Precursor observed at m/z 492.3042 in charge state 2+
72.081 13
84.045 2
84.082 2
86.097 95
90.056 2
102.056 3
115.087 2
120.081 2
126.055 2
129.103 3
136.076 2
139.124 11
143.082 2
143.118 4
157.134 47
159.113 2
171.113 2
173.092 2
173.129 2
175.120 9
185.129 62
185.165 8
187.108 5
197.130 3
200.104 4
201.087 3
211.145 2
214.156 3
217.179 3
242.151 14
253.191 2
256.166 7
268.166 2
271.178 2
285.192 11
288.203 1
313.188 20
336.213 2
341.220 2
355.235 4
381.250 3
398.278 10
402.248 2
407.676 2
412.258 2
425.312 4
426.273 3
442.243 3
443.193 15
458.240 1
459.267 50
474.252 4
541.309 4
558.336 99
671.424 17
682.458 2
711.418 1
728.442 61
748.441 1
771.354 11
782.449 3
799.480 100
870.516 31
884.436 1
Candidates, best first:
#1 LAAGIVGNLR (confidence 0.99)
Modified residues: none
Elemental formula: C43H78N14O12
Precursor error: +1.5 ppm
Matched intensity: 85%
Backbone bonds with an ion: 9 of 9
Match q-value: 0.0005
Source protein: Trifunctional purine biosynthetic protein adenosine-3 (GART, P22102)
Observed mass: 982.594 Da
Stretches of unproven order: none
Assigned peaks:
72.081 13 imm(V)
84.045 2 ?
84.082 2 ?
86.097 95 imm(L/I)
90.056 2 ?
102.056 3 ?
115.087 2 int(AA-CO)
120.081 2 ?
126.055 2 ?
129.103 3 ?
136.076 2 ?
139.124 11 ?
143.082 2 int(AA)
143.118 4 int(GI-CO)
157.134 47 a2
159.113 2 ?
171.113 2 int(GI)
173.092 2 ?
173.129 2 ?
175.120 9 y1
185.129 62 b2
185.165 8 ?
187.108 5 ?
197.130 3 ?
200.104 4 int(AAG)
201.087 3 ?
211.145 2 ?
214.156 3 ?
217.179 3 ?
242.151 14 int(AGI)
253.191 2 ?
256.166 7 b3
268.166 2 ?
271.178 2 y2-NH3
285.192 11 a4
288.203 1 y2
313.188 20 b4
336.213 2 y6++
341.220 2 int(AGIV)
355.235 4 ?
381.250 3 ?
398.278 10 a5
402.248 2 y3
407.676 2 ?
412.258 2 ?
425.312 4 ?
426.273 3 b5
442.243 3 y4-NH3
443.193 15 ?
458.240 1 ?
459.267 50 y4
474.252 4 ?
541.309 4 y5-NH3
558.336 99 y5
671.424 17 y6
682.458 2 ?
711.418 1 y7-NH3
728.442 61 y7
748.441 1 ?
771.354 11 ?
782.449 3 y8-NH3
799.480 100 y8
870.516 31 y9
884.436 1 ?

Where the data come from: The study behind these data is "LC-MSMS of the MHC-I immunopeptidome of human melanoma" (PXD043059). The sample under study is from Homo sapiens. Sample conditions: extract: MHC class I immunoprecipitated peptides. Take into account that no protease digestion was applied to these peptides. Mass spectrometer: orbitrap.